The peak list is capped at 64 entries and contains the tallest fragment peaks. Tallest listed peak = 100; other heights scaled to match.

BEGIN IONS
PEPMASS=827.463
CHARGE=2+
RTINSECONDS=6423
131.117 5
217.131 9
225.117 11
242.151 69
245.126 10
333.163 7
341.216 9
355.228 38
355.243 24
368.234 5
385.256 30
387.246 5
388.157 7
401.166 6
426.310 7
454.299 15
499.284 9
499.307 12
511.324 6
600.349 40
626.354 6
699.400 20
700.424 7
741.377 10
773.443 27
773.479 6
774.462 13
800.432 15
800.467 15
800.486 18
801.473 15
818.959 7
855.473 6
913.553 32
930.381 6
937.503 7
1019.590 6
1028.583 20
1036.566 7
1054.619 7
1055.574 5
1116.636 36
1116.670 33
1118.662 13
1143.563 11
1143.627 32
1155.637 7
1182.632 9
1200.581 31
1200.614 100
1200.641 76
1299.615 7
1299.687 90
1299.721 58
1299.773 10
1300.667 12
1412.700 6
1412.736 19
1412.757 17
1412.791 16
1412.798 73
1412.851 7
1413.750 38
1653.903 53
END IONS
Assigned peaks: 385.256 y3 +PLR | 499.307 y4 +N | 600.349 y5 +T | 800.467 y7 +TV | 913.553 y8 +L | 1028.583 y9 +D | 1200.614 y11 +GD | 1299.687 y12 +V | 1412.791 y13 +I | 242.151 b2 +IQ | 355.228 b3 +I | 454.299 b4 +V | 511.324 b5 +G | 626.354 b6 +D | 741.377 b7 +D | 1155.637 b11 | 368.234 y3-NH3 | 1182.632 y11-H2O | 937.503 b9-H2O | 1036.566 b10-H2O | 426.310 a4 | 818.959 precursor-NH3++ | 401.166 int GDDL | 801.473 y7 isotope
Best candidate: IQIVGDDLTVTNPLR (confident)
Monoisotopic mass: 1652.9097 Da | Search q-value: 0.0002 | Taxon: Fasciola hepatica | Order not fixed by the main ion series: I1-Q2, T9-V10, P13-R15

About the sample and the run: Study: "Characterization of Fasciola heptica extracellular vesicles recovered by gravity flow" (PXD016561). Sample species: Fasciola hepatica. Conditions of this sample: material: extracellular vesicles from excretory-secretory products; time: adult stage, 5 h culture; extract: gravity flow dialysis isolation. Digestion of the proteins employed trypsin.